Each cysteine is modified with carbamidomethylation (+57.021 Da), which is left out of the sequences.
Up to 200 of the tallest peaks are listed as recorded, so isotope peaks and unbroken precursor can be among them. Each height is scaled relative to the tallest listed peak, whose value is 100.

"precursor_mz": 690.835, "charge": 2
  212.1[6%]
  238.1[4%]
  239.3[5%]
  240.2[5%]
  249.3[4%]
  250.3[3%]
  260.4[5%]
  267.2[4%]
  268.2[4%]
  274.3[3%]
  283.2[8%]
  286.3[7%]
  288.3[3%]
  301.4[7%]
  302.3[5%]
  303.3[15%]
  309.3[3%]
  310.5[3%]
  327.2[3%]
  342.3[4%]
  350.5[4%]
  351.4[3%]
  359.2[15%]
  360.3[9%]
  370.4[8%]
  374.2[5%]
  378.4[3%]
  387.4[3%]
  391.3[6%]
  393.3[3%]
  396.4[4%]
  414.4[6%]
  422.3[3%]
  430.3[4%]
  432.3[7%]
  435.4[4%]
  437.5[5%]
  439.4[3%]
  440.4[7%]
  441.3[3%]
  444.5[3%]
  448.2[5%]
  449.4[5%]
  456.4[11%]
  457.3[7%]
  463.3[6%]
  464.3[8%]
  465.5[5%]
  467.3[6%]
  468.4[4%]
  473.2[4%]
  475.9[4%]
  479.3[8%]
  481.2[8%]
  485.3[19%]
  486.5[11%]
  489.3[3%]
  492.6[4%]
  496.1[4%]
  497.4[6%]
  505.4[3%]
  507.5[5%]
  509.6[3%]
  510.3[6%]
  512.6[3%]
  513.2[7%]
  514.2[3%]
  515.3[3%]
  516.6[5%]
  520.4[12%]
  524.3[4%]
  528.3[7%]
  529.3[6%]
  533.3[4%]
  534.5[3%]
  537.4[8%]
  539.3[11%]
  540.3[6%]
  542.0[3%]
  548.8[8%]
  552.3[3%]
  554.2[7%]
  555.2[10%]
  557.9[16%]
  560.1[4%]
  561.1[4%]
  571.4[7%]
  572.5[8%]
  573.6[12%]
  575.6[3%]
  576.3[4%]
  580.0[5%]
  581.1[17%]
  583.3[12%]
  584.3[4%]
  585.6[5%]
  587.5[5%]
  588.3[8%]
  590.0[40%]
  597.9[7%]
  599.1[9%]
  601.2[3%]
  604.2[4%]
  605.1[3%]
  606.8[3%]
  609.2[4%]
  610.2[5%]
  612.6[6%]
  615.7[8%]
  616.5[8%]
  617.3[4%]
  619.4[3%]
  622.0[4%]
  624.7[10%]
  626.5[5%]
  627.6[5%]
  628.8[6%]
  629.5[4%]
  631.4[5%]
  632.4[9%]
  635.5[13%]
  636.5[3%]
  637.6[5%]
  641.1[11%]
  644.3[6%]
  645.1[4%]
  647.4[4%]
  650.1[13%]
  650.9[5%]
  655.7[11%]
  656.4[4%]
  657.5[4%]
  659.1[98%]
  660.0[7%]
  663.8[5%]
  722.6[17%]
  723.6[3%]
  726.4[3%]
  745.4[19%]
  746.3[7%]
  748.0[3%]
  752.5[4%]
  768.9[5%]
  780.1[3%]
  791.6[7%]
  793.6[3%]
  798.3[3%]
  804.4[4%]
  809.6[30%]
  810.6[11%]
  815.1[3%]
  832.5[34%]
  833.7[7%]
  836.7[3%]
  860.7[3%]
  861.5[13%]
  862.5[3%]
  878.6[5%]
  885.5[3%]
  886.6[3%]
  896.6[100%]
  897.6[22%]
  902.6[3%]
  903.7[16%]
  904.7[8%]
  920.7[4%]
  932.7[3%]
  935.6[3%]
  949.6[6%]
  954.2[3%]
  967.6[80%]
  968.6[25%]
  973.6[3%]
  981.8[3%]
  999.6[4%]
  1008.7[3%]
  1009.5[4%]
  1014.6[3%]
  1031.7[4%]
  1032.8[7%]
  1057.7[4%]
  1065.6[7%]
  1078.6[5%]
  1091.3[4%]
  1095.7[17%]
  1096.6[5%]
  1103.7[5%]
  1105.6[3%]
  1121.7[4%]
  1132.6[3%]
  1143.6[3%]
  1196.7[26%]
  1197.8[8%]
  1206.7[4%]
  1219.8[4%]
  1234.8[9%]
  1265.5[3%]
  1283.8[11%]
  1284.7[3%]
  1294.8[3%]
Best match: PSTQASSSDM[Oxidation]IIK
Estimated probability: 99%
Theoretical neutral mass: 1379.6602 Da | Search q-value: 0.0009 | Order taken from the database: M10-I11
Fragment ions: 260.4 = y2 +IK, 520.4 = y4 +M[Oxidation]I, 635.5 = y5 +D, 722.6 = y6 +S, 809.6 = y7 +S, 896.6 = y8 +S, 967.6 = y9 +A, 1095.7 = y10 +Q, 1196.7 = y11 +T, 599.1 = y11++, 1283.8 = y12 +S, 286.3 = b3 +PST, 414.4 = b4 +Q, 485.3 = b5 +A, 572.5 = b6 +S, 861.5 = b9 +SSD, 1121.7 = b11 +M[Oxidation]I, 1234.8 = b12 +I, 878.6 = y8-H2O, 949.6 = y9-H2O, 590.0 = y11-H2O++, 636.5 = y5 isotope, 723.6 = y6 isotope, 810.6 = y7 isotope, 862.5 = b9 isotope, 897.6 = y8 isotope, 968.6 = y9 isotope, 1096.6 = y10 isotope, 1197.8 = y11 isotope, 1284.7 = y12 isotope

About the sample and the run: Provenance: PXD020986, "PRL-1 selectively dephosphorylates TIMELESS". This sample is of Drosophila melanogaster origin. Experimental condition: strain: S2; material: cells, immunoprecipitated gel band. Digestion: trypsin. Data were collected with CID fragmentation on LTQ Orbitrap Elite. Expect fragment mass errors of up to 0.5 m/z.